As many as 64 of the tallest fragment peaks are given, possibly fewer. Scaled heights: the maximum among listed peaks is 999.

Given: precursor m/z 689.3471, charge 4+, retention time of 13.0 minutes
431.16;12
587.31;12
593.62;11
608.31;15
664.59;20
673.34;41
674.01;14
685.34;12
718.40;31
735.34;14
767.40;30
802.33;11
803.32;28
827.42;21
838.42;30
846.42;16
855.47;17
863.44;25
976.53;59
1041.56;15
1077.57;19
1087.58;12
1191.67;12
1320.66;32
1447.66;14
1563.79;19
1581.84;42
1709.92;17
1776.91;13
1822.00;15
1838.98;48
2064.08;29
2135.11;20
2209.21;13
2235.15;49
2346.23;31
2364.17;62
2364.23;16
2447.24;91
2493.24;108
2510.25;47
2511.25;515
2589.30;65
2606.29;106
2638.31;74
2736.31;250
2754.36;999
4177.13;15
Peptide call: DKPDM[Oxidation]AEIEKFDKSKLKKTETQE, 90%
Modifications: oxidation on M5 | Chemical formula: C118H196N30O43S | Calculated mass: 2753.3793 Da | Matched intensity: 72% | Bond coverage: 9 of 22 | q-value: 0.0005 | Organism: Rattus norvegicus | Neutral mass: 2753.359 Da
Fragment assignments: 735.34 y6 | 863.44 y7 | 976.53 y8 | 1191.67 y10 | 1581.84 y13 | 1709.92 y14 | 855.47 y14^2 | 1838.98 y15 | 2511.25 y21 | 803.32 b7 | 593.62 b15^3 | 674.01 b17^3 | 846.42 y7-NH3 | 1087.58 y9-NH3 | 587.31 y10-H2O^2 | 1563.79 y13-H2O | 2064.08 y17-NH3 | 2135.11 y18-NH3 | 2235.15 y19-CH4SO | 2447.24 y21-CH4SO | 2493.24 y21-H2O | 2589.30 b22-H2O | 673.34 prec-CH4SO^4 | 2754.36 prec | 431.16 internal PDM[Oxidation]A

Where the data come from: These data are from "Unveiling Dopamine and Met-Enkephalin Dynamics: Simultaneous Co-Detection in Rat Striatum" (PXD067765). The sample under study is from Rattus norvegicus. The sample: material: striatal slice releasate; extract: C18 microbead capture. These peptides were analyzed without prior protease digestion. Spectrometer: timsTOF Pro 2.